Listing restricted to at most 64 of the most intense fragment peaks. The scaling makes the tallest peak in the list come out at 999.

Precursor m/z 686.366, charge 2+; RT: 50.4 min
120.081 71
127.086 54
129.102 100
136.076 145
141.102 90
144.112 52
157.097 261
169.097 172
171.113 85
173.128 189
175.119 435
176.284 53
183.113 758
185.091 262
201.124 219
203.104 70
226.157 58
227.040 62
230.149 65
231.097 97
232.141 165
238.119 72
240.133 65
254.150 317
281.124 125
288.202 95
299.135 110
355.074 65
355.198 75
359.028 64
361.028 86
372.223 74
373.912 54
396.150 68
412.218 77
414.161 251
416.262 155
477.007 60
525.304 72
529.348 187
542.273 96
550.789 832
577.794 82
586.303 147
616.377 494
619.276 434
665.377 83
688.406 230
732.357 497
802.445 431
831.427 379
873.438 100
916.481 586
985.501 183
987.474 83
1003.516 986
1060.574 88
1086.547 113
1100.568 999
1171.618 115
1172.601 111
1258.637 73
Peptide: LSAPSNDASLQLR
How sure: confident
PTMs: none | Elemental formula: C57H98N18O21 | Monoisotopic mass: 1370.7154 Da | Explained intensity: 68% | Cleavages seen: 11 of 12 | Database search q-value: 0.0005 | Protein match: Anaphase-promoting complex subunit 4 WD40 domain-containing protein (PTSG_04302, F2U765) | Position in protein: 86-98 | Protein's organism: Salpingoeca rosetta | Neutral mass: 1370.717 Da | Residues whose order the peaks leave open: D7-A8
Fragment annotation:
  175.119 y1+
  288.202 y2+
  416.262 y3+
  529.348 y4+
  616.377 y5+
  802.445 y7+
  916.481 y8+
  1003.516 y9+
  1100.568 y10+
  550.789 y10++
  1171.618 y11+
  586.303 y11++
  1258.637 y12+
  201.124 b2+
  985.501 y9-H2O+
  542.273 y10-NH3++
  577.794 y11-NH3++
  183.113 b2-H2O+
  254.150 b3-H2O+
  173.128 a2+
  141.102 int AP-CO
  157.097 int PS-CO
  169.097 int AP
  185.091 int PS
  281.124 int PSN-H2O
  299.135 int PSN
  414.161 int PSND

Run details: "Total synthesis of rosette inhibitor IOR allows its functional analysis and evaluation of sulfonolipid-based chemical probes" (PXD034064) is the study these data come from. The study examines the function and protein binding partners of the bacterial sulfonolipid IOR-1A, an inhibitor of rosette formation in the choanoflagellate Salpingoeca rosetta. Synthetic photoaffinity IOR probes were applied to live cells or lysates of S. rosetta and of the bacteria Algoriphagus machipongonensis and Echinicola pacifica. After UV crosslinking, probe-bound proteins were enriched and identified by chemical proteomics. Digestion: trypsin.